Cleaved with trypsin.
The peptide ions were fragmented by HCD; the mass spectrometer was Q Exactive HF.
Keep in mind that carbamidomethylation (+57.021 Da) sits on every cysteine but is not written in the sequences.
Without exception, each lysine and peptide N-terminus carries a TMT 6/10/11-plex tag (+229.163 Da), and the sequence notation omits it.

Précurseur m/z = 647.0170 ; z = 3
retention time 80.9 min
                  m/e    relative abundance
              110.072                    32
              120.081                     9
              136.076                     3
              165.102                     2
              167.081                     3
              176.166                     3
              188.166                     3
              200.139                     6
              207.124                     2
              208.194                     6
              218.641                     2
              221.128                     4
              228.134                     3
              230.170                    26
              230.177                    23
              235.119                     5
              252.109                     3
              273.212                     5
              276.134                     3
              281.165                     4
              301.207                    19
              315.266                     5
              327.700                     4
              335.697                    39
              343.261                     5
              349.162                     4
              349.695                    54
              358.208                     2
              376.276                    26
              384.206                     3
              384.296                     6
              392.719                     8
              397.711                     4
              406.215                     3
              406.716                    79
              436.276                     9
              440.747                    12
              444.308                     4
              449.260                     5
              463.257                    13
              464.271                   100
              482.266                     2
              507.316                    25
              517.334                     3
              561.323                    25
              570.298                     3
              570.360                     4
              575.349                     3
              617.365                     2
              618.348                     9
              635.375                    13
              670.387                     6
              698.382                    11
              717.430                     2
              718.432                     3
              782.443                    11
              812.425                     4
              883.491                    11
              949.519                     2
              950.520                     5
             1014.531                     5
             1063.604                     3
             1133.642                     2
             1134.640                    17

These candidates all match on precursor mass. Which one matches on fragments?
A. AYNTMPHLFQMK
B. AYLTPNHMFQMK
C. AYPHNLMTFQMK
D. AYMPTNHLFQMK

C, which is AYPHNLMTFQMK. The counts of b and y ions that match are 6 for A, 6 for B, 14 for C and 6 for D.

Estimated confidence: 99%
Fragment assignments: imm. H (110.072) | imm. F (120.081) | imm. Y (136.076) | int(NL-CO) (200.139) | int(PH-CO) (207.124) | int(NL) (228.134) | tag ion (230.170) | int(PH) (235.119) | int(HN) (252.109) | a(1) (273.212) | int(FQ) (276.134) | b(1) (301.207) | int(PHN) (349.162) | b(4)++ (349.695) | y(1) (376.276) | b(5)-H2O++ (397.711) | b(5)++ (406.716) | a(2) (436.276) | b(6)++ (463.257) | b(2) (464.271) | y(2) (507.316) | b(3) (561.323) | b(8)-H2O++ (570.298) | y(3)-H2O (617.365) | y(3)-NH3 (618.348) | y(3) (635.375) | a(4) (670.387) | b(4) (698.382) | y(4) (782.443) | b(5) (812.425) | y(5) (883.491) | y(6) (1014.531)